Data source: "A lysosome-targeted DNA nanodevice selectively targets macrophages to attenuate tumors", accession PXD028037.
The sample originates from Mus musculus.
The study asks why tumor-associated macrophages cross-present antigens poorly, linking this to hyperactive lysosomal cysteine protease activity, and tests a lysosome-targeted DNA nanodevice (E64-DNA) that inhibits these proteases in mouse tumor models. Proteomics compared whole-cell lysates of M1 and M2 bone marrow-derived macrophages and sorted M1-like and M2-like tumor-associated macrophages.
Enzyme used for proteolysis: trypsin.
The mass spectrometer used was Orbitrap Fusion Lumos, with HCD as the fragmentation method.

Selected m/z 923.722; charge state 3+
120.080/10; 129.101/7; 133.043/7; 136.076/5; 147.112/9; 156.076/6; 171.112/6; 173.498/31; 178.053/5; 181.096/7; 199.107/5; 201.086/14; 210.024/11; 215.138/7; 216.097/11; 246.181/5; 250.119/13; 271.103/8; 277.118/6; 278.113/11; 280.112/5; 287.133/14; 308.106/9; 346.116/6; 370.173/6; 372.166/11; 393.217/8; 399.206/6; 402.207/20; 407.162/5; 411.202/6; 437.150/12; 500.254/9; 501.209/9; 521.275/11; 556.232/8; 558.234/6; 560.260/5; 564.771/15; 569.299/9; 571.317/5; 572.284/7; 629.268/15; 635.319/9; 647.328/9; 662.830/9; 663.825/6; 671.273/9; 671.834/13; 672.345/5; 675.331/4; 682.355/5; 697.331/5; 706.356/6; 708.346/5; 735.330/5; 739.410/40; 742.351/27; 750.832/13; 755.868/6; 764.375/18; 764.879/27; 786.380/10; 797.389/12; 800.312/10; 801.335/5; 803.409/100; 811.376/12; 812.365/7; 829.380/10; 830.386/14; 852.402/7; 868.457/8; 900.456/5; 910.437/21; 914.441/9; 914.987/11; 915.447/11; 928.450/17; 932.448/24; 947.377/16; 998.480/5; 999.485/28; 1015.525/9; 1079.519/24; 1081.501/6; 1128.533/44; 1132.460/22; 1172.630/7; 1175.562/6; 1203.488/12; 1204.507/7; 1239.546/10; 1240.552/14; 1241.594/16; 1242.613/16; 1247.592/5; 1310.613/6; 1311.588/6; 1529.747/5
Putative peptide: NYEDGMEVETTPTVAGQFEDADVDH (fairly high, 90%)
Formula: C116H169N29O48S
Calculated monoisotopic mass: 2768.1395 Da
Explained intensity: 13%
Bond coverage: 12 of 24
Protein: Methylosome subunit pICln (Clns1a, Q61189)
Neutral mass: 2768.144 Da
Residues whose order the peaks leave open: N1-Y2, D4-T11, P12-V14, G16-Q17, A21-D22
Peak labels: 1132.460 [y(10)+]; 947.377 [y(8)+]; 750.832 [y(14)++]; 250.119 [a(2)+]; 1203.488 [y(11)+]; 278.113 [b(2)+]; 120.080 [F immonium]; 800.312 [y(7)+]; 671.273 [y(6)+]; 556.232 [y(5)+]; 271.103 [y(2)+]; 370.173 [y(3)+]; 156.076 [y(1)+]; 407.162 [b(3)+]; 136.076 [Y immonium]
Probable second peptide in the scan: AYHEQLSVAEITNAC(+57.02)FEPANQM(+15.99)VK, charge 3, m/z 922.77; its peaks: 147.112 [y(1)+]; 246.181 [y(2)+]; 372.166 [b(3)+]; 393.217 [y(3)+]; 501.209 [b(4)+]; 521.275 [y(4)+]; 629.268 [b(5)+]; 635.319 [y(5)+]; 706.356 [y(6)+]; 742.351 [b(6)+]; 803.409 [y(7)+]; 829.380 [b(7)+]; 928.450 [b(8)+]; 932.448 [y(8)+]; 999.485 [b(9)+]; 1079.519 [y(9)+]; 1128.533 [b(10)+]; 1239.546 [y(10)+]